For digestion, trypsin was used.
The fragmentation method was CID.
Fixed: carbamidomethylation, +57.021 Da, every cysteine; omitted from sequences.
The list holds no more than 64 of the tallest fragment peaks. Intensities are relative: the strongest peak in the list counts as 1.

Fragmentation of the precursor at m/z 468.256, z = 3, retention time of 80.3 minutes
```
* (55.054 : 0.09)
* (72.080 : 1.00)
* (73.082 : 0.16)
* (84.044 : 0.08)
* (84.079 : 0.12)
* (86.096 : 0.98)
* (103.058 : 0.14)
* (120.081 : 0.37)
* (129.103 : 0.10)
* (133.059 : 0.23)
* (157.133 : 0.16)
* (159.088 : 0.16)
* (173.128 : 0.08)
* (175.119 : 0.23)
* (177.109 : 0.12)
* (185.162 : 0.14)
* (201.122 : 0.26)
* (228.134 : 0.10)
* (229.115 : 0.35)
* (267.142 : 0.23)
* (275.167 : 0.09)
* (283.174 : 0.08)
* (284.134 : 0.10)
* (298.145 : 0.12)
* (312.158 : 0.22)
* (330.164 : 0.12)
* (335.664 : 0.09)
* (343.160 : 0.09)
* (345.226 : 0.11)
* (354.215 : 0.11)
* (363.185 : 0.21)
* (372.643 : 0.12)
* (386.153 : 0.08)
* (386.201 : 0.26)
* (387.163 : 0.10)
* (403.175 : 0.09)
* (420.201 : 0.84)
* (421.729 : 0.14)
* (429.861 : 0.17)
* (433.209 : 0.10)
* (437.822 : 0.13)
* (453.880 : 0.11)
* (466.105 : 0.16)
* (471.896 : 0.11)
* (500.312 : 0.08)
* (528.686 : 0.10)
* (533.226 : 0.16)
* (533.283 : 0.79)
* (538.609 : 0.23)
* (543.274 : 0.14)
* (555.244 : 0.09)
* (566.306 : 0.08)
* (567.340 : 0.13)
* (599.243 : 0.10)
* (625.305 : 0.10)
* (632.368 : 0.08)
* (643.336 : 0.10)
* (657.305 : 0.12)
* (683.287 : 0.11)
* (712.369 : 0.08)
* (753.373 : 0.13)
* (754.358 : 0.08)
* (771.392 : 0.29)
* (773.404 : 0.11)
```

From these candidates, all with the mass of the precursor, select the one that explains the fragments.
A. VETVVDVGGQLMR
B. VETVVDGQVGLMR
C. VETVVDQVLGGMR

Final answer: C, VETVVDQVLGGMR. How many b and y ions does each candidate match? 4 for A, 4 for B and 9 for C.

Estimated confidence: 0.90
Ion assignments: imm. V = 72.080; imm. L/I = 86.096; y4 = 420.201; y5 = 533.283; b2 = 229.115; b7 = 771.392; a2 = 201.122; y1 = 175.119; y5 2+ = 267.142; b3-H2O = 312.158; y3 = 363.185; imm. V isotope = 73.082; b7-H2O = 753.373; b3 = 330.164; b6 = 643.336; internal-QV = 228.134; internal-VDQ = 343.160; y4-NH3 = 403.175; imm. E-H2O = 84.044; b7-NH3 = 754.358